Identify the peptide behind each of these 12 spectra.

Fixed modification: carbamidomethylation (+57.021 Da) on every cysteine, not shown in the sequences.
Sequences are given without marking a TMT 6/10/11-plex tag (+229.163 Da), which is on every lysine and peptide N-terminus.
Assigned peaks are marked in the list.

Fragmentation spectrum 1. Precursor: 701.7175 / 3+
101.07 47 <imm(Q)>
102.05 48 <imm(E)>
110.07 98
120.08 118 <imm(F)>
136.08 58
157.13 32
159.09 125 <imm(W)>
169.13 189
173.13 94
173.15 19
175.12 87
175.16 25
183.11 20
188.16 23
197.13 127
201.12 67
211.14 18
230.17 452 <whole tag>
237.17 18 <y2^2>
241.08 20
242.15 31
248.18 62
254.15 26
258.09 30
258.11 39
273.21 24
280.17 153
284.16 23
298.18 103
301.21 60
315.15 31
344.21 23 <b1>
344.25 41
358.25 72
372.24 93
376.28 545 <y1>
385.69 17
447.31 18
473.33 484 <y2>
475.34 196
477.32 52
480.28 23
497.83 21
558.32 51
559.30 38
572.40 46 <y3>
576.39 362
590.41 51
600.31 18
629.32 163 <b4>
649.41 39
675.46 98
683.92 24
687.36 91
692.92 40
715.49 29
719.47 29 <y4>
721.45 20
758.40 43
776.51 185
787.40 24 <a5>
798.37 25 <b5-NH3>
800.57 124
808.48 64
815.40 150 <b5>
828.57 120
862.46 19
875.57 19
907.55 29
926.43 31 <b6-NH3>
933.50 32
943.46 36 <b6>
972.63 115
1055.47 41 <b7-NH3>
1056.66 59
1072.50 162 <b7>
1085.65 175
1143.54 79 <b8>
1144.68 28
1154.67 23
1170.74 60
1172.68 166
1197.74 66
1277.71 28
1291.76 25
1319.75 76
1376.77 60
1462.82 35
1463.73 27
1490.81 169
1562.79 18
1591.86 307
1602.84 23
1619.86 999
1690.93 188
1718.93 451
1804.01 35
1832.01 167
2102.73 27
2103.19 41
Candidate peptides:
1. NNGNWQEALQFVPK - almost certain, 99%
Calculated monoisotopic mass: 2102.1315 Da
Backbone bonds with an ion: 10 of 13
Protein match: tRNA methyltransferase 10 homolog C (TRMT10C, Q7L0Y3)
Location: 365-378

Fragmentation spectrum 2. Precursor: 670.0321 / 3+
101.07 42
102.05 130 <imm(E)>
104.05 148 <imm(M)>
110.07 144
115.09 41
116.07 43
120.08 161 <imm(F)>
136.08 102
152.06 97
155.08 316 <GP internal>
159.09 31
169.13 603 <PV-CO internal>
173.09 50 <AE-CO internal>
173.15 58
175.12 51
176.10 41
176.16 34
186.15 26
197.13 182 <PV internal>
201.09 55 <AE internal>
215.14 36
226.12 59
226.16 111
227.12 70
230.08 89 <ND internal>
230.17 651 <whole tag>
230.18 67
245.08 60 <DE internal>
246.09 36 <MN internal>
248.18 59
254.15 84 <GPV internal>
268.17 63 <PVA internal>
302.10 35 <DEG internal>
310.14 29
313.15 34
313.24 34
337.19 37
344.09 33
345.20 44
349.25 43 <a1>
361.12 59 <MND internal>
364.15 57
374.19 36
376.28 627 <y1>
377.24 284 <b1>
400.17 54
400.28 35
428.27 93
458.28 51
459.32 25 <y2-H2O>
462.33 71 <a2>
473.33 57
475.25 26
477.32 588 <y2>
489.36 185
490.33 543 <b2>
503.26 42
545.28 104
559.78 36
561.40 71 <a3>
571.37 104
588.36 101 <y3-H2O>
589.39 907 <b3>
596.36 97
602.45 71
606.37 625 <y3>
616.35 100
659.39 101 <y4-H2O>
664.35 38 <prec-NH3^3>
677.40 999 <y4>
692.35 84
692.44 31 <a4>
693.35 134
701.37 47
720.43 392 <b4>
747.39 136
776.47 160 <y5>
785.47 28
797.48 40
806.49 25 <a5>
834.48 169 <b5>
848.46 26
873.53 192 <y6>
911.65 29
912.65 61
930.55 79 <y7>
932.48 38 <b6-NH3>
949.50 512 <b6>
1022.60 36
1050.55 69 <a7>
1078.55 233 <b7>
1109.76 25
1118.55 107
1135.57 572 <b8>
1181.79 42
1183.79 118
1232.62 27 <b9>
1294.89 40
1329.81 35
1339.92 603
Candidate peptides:
1. FLVMNDEGPVAETK - almost certain, 99%
Calculated monoisotopic mass: 2007.0753 Da
Backbone bonds with an ion: 13 of 13
Protein match: Uroplakin-3b-like protein 1 (UPK3BL1, B0FP48)
Location: 165-178

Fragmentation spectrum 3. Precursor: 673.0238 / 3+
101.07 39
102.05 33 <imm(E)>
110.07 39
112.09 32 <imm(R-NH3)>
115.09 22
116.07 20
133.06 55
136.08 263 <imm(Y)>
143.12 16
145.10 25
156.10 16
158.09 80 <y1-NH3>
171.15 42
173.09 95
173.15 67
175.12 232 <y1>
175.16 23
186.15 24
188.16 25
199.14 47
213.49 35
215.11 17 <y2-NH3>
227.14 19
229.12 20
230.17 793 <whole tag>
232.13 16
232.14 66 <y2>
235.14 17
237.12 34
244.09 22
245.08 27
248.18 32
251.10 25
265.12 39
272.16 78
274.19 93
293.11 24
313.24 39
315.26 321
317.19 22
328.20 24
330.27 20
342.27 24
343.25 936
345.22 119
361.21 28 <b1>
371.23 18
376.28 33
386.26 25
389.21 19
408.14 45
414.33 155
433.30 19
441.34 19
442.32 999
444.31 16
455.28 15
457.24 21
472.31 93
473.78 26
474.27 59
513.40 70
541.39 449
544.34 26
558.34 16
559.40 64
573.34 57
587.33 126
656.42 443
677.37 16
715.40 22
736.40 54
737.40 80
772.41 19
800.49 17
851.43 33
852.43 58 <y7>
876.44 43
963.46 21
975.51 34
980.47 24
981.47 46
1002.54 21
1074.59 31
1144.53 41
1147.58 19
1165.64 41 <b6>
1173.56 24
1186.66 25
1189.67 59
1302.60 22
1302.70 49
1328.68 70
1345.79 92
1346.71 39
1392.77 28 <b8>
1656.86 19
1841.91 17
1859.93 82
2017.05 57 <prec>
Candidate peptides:
1. MFNGEKINYTEGR - highly likely, 90%
Calculated monoisotopic mass: 2016.0504 Da
Backbone bonds with an ion: 5 of 12
Protein match: Glucose-6-phosphate isomerase (GPI, P06744)
Location: 84-96

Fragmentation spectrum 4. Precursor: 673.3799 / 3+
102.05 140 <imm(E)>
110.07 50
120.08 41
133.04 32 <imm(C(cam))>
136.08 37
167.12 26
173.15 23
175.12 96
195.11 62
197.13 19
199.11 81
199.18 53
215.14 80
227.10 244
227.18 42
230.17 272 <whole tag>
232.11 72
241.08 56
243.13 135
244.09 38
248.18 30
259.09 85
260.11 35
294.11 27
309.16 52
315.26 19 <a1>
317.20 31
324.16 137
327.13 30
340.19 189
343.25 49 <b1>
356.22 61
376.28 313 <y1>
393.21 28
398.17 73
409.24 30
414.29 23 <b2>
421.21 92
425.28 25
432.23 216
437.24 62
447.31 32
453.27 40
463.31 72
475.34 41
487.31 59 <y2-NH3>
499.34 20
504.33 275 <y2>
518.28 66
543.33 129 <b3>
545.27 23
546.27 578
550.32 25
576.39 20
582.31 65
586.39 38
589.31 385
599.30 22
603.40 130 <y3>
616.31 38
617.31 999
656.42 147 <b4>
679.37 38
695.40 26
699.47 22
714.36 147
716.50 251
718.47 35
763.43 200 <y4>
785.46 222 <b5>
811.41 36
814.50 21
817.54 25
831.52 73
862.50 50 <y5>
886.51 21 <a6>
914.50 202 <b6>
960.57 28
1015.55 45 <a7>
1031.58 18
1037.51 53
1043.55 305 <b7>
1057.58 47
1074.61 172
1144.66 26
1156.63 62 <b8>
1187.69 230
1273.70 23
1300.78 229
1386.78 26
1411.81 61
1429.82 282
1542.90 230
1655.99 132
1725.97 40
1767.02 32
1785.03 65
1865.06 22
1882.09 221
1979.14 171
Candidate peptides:
1. IAELEEELVCVQK - almost certain, 99%
Calculated monoisotopic mass: 2017.1171 Da
Backbone bonds with an ion: 12 of 12
Protein match: Golgin subfamily B member 1 (GOLGB1, Q14789)
Location: 2655-2667

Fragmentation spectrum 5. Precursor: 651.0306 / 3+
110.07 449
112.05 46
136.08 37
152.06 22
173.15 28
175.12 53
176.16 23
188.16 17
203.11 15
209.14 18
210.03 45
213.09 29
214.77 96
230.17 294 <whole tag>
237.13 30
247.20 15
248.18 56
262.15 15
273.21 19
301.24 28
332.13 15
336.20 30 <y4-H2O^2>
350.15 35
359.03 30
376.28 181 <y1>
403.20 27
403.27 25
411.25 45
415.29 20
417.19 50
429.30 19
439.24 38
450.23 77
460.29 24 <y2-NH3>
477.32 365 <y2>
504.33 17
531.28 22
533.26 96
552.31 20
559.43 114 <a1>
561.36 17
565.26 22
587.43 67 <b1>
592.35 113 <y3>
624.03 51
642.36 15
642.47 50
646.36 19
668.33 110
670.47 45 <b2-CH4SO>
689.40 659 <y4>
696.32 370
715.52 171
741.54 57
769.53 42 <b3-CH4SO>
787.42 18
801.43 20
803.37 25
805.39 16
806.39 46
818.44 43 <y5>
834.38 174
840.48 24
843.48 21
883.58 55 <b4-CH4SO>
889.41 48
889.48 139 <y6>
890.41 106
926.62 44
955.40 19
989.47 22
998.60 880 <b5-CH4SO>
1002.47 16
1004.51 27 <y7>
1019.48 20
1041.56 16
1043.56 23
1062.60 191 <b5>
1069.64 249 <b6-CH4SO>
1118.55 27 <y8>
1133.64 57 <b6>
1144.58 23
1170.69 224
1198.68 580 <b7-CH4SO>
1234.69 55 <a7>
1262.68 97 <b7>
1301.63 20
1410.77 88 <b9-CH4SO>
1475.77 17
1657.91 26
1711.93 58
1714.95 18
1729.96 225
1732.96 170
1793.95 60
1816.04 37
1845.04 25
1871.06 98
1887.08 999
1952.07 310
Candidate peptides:
1. KM(ox)VNDAEPDTK - almost certain, 99%
Calculated monoisotopic mass: 1950.0701 Da
Backbone bonds with an ion: 9 of 10
Protein match: ATP-dependent RNA helicase DDX18 (DDX18, Q9NVP1)
Location: 116-126

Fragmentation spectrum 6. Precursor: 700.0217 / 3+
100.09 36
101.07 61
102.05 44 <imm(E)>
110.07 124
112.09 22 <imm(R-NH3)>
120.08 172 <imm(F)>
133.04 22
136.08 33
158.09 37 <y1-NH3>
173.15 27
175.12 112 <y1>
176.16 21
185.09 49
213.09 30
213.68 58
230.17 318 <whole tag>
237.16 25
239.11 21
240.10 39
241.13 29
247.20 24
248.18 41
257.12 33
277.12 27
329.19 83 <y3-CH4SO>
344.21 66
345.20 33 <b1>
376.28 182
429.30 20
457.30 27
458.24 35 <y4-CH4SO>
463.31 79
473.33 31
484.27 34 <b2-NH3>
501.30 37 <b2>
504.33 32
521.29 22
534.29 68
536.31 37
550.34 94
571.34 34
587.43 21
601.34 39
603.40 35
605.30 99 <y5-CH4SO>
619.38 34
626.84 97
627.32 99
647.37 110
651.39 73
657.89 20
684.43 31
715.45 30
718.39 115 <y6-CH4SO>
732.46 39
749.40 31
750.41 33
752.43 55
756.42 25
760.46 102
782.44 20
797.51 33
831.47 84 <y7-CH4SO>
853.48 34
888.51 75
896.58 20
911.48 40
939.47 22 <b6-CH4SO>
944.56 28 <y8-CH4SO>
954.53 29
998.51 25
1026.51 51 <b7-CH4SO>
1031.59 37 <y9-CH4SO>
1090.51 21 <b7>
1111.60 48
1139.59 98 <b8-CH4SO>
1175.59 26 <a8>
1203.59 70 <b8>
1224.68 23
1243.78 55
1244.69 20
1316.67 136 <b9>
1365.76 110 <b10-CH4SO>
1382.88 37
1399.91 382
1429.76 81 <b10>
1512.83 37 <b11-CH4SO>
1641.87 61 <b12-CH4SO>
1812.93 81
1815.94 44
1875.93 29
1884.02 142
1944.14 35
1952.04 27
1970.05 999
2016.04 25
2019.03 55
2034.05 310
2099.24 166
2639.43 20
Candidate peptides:
1. DRPM(ox)EESLLLFEAM(ox)R - highly likely, 90%
Calculated monoisotopic mass: 2097.0438 Da
Backbone bonds with an ion: 7 of 14
Protein match: Glutamine--tRNA ligase (QARS1, P47897)
Location: 377-391

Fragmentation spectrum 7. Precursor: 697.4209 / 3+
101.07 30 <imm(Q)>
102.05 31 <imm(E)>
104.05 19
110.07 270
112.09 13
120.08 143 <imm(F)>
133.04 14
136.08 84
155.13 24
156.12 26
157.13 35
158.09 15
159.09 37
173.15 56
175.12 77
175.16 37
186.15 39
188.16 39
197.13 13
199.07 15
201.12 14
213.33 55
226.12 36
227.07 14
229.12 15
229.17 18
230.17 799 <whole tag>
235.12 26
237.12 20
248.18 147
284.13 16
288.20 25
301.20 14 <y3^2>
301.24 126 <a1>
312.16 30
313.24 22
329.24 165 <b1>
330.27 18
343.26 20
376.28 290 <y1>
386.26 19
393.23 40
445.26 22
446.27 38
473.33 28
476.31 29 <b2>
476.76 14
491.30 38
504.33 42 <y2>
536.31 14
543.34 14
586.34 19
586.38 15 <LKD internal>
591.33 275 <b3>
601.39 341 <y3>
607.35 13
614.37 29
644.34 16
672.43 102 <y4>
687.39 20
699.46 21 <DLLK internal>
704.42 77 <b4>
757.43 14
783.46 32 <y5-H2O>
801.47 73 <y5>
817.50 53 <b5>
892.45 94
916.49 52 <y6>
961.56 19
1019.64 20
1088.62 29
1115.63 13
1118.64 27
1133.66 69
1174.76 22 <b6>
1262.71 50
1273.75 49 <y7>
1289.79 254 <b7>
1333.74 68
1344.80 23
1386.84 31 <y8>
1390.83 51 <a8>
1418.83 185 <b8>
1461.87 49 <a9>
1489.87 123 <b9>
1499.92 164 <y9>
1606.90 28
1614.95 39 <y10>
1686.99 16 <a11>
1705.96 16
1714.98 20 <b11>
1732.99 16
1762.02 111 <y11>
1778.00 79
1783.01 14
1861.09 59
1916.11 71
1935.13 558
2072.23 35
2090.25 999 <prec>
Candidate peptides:
1. VFDLLKDEAPQK - almost certain, 99%
Calculated monoisotopic mass: 2089.2392 Da
Backbone bonds with an ion: 11 of 11
Protein match: Probable bifunctional dTTP/UTP pyrophosphatase/methyltransferase protein (ASMTL, O95671)
Location: 309-320

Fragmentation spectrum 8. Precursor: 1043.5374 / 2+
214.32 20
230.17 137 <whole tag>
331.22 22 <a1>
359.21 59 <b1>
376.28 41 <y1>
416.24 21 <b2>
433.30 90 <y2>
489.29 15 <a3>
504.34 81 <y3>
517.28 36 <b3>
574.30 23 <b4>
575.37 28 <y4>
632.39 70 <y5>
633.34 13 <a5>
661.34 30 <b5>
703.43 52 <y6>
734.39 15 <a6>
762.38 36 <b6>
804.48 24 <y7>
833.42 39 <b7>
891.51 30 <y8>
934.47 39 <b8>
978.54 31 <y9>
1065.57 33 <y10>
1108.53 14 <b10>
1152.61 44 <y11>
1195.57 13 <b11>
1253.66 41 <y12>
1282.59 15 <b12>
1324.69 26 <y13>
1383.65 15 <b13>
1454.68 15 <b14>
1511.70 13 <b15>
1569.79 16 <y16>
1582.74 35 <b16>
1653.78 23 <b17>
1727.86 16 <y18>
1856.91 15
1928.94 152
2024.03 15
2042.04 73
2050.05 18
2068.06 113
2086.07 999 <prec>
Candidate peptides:
1. EGTGSTATSSSSTAGAAGK - almost certain, 99%
Calculated monoisotopic mass: 2085.0592 Da
Backbone bonds with an ion: 18 of 18
Protein match: Eukaryotic translation initiation factor 3 subunit H (EIF3H, O15372)
Location: 6-24

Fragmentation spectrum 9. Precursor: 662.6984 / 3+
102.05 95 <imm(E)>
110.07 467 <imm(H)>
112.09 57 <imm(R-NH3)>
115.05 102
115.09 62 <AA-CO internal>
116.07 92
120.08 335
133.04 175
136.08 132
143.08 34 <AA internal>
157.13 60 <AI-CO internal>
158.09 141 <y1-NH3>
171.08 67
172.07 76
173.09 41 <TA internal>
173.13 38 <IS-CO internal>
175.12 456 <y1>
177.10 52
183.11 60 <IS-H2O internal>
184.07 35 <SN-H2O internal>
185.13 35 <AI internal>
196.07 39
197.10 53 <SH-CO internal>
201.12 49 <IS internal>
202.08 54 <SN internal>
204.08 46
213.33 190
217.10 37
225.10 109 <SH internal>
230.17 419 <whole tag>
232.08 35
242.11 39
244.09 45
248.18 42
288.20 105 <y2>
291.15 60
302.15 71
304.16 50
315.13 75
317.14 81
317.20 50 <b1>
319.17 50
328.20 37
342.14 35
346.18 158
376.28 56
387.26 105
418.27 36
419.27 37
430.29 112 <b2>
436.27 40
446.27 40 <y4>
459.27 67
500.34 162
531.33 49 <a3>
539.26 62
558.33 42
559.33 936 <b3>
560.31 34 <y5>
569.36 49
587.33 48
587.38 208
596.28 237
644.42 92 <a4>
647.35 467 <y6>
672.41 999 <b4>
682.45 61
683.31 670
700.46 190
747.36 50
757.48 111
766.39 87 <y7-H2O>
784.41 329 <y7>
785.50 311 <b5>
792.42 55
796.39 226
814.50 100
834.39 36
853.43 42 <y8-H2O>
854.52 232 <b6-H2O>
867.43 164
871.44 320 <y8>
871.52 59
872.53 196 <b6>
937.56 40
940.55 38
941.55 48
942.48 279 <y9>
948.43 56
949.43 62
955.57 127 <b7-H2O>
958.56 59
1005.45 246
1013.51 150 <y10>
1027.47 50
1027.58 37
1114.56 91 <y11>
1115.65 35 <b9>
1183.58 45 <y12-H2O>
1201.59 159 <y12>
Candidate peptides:
1. SLEIISTAASHSNSAIR - almost certain, 99%
Calculated monoisotopic mass: 1985.0745 Da
Backbone bonds with an ion: 15 of 16
Protein match: FYVE, RhoGEF and PH domain-containing protein 4 (FGD4, Q96M96)
Location: 379-395

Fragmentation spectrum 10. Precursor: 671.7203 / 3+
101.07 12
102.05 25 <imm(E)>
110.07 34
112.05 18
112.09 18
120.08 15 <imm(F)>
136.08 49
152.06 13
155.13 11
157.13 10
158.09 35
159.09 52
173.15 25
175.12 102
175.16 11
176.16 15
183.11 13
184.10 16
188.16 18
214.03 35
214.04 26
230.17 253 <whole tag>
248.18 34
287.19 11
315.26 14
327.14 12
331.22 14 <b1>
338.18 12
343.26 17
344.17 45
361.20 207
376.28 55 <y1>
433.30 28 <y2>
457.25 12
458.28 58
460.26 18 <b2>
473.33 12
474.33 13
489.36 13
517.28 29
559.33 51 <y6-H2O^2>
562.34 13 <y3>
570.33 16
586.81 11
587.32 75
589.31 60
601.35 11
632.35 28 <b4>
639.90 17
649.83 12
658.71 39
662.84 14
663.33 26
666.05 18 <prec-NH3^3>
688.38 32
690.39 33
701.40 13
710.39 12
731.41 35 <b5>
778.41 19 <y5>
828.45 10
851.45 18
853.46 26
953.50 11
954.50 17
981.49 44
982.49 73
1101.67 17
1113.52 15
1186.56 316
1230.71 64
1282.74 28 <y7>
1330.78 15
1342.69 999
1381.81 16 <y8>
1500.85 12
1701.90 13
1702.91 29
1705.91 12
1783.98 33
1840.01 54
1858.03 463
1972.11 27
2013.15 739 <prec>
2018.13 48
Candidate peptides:
1. TETAVFKSEEGK - highly likely, 90%
Calculated monoisotopic mass: 2012.1399 Da
Backbone bonds with an ion: 8 of 11
Protein match: Serine/threonine-protein phosphatase 6 regulatory subunit 3 (PPP6R3, Q5H9R7)
Location: 810-821

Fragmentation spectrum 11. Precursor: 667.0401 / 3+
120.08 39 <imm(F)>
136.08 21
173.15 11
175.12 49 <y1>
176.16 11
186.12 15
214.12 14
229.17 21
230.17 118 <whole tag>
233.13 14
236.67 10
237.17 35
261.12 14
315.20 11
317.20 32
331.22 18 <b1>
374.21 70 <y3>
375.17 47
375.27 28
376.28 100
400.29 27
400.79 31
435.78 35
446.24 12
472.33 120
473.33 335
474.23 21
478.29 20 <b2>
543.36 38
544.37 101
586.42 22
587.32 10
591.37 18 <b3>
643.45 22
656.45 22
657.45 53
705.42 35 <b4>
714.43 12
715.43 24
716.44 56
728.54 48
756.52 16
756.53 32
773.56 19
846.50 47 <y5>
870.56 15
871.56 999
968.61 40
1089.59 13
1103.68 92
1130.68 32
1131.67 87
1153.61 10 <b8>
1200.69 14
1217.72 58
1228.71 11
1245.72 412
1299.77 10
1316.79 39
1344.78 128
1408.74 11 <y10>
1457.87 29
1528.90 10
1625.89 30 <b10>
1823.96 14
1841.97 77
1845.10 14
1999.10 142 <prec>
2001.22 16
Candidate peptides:
1. TFLNFSVDKDAQR - highly likely, 90%
Calculated monoisotopic mass: 1998.0940 Da
Backbone bonds with an ion: 7 of 12
Protein match: Annexin A9 (ANXA9, O76027)
Location: 37-49

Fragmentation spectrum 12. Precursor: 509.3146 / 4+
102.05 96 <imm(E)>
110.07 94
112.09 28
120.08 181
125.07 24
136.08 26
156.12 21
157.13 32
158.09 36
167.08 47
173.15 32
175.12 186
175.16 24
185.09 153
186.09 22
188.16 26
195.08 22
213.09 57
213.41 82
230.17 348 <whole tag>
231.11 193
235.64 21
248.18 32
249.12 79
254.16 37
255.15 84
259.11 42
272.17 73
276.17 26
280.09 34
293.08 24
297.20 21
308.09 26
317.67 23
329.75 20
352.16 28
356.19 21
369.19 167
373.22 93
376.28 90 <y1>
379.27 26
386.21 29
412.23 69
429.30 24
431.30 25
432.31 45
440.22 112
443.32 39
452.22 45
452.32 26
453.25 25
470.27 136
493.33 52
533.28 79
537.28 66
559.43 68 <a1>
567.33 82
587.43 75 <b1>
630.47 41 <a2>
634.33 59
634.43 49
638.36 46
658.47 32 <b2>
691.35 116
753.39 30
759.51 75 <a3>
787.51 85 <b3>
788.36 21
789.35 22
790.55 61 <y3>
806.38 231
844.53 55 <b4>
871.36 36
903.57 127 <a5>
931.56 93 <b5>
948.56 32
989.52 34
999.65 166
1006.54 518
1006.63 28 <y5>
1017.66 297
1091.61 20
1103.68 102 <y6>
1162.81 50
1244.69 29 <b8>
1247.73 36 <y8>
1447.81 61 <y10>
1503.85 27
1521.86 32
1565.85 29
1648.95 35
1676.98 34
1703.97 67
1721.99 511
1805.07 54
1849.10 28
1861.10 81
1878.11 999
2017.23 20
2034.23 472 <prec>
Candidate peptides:
1. KAEGSPSEGKK - highly likely, 90%
Calculated monoisotopic mass: 2033.2292 Da
Backbone bonds with an ion: 8 of 10
Protein match: Ribosome-binding protein 1 (RRBP1, Q9P2E9)
Location: 569-579

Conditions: Organism: Homo sapiens. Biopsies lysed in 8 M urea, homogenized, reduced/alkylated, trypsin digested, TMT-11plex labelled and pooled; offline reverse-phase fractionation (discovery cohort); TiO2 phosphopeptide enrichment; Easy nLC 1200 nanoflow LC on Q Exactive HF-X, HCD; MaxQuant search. Cleaved with trypsin. MS/MS acquired on Q Exactive HF-X. Charge deconvolution was applied to those fragments whose charge was readable.